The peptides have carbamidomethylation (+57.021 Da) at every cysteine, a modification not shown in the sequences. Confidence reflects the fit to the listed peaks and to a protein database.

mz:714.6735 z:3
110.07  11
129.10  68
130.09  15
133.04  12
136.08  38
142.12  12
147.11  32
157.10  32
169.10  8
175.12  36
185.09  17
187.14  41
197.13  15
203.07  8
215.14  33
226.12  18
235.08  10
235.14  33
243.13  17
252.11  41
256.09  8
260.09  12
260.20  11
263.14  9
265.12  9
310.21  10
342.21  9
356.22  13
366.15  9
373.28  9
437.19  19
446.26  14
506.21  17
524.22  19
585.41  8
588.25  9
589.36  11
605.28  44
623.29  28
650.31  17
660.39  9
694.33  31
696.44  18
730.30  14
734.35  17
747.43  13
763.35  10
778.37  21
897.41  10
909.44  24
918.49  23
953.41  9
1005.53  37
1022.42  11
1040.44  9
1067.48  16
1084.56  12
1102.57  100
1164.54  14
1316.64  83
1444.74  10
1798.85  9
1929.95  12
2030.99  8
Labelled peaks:
110.07	Imm-H
129.10	y1-18
130.09	y1-17
147.11	y1
157.10	int. SP-28
185.09	int. SP
187.14	y3(2+)
203.07	int. SN[+0.9840]
235.08	b2-17
252.11	b2
260.09	int. SN[+0.9840]G
260.20	y2
366.15	b3
373.28	y3
437.19	b4
506.21	b5-18
524.22	b5
589.36	y5
605.28	b6-18
623.29	b6
660.39	y6
694.33	b7
747.43	y7
763.35	b8-18
918.49	y9
953.41	b10
1005.53	y10
1022.42	b11-18
1040.44	b11
1084.56	y11-18
1102.57	y11
Best candidate: NHNASVASN[+0.9840]GSPSGNSATDLLK, 0.95
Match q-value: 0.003 | Neutral mass: 2140.999 Da

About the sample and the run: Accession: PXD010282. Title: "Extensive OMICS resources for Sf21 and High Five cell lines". Species listed for the study: Spodoptera frugiperda and Trichoplusia ni. Experimental condition: strain: Sf21; material: cells; extract: tryptic peptides, high pH reversed-phase prefractionated; method: MaxQuant Andromeda peak list, HCD FTMS. Digestion: trypsin. The software merged each recognised isotope cluster into one peak at charge 1.